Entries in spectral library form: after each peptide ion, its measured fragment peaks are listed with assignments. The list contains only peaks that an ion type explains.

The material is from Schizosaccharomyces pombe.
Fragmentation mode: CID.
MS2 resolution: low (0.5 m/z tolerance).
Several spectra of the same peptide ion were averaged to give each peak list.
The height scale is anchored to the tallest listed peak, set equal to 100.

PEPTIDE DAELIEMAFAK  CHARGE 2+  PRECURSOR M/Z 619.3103
187.1/12 <b2>
316.1/14 <b3>
365.3/72 <y3>
405.3/34 <y7^2>
429.2/58 <b4>
514.3/13 <a5>
542.3/60 <b5>
567.2/24 <y5>
610.3/66 <precursor-H2O^2>
678.4/10 <y6-H2O>
696.4/100 <y6>
809.3/96 <y7>
922.4/24 <y8>
1091.7/30 <b10>
Estimated confidence: 99%

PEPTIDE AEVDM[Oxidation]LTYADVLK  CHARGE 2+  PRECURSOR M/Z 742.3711
260.3/7 <y2>
415.3/6 <b4>
474.3/39 <y4>
545.4/39 <y5>
562.3/9 <b5>
593.0/8 <y10^2>
633.4/22 <y11-H2O^2>
642.4/58 <y11^2>
657.3/10 <b6-H2O>
675.3/30 <b6>
706.7/45 <y12^2>
708.4/75 <y6>
709.5/12 <y6 iso1>
733.4/46 <precursor-H2O^2>
758.4/14 <b7-H2O>
776.4/17 <b7>
809.4/100 <y7>
810.5/10 <y7 iso1>
921.4/17 <b8-H2O>
922.5/46 <y8>
923.5/6 <y8 iso1>
939.4/16 <b8>
992.4/17 <b9-H2O>
1010.4/19 <b9>
1069.5/29 <y9>
1125.4/12 <b10>
1184.5/60 <y10>
1185.6/8 <y10 iso1>
1206.5/11 <b11-H2O>
1224.5/17 <b11>
1283.6/22 <y11>
1319.5/11 <b12-H2O>
1337.5/21 <b12>
Estimated confidence: 99%

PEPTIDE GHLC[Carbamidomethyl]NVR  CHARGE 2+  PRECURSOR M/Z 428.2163
167.1/4 <a2>
175.1/3 <y1>
195.1/40 <b2>
290.1/9 <b3-H2O>
308.1/18 <b3>
388.2/6 <y3>
399.8/7 <y6^2>
419.4/17 <precursor-H2O^2>
468.2/3 <b4>
548.2/47 <y4>
661.3/100 <y5>
662.4/21 <y5 iso1>
681.3/4 <b6>
Estimated confidence: 99%

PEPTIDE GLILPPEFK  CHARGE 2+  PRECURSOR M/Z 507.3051
284.2/17 <b3>
309.3/3 <y5^2>
369.2/8 <a4>
397.3/24 <b4>
398.4/2 <b4 iso1>
422.3/13 <y7^2>
591.3/2 <b6>
599.4/4 <y5-H2O>
617.3/100 <y5>
618.4/11 <y5 iso1>
730.4/35 <y6>
731.5/4 <y6 iso1>
843.5/9 <y7>
844.6/2 <y7 iso1>
Estimated confidence: 99%

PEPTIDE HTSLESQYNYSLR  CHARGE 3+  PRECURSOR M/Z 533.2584
375.3/59 <y3>
376.4/16 <y3 iso1>
392.3/17 <b7^2>
408.4/55 <y6^2>
439.3/16 <b4>
472.3/18 <y7^2>
473.9/100 <b8^2>
516.1/53 <y8^2>
538.3/18 <y4>
568.2/85 <b5>
569.3/16 <b5 iso1>
612.4/75 <b10^2>
652.4/99 <y5>
653.4/32 <y5 iso1>
815.5/92 <y6>
816.5/37 <y6 iso1>
Estimated confidence: 99%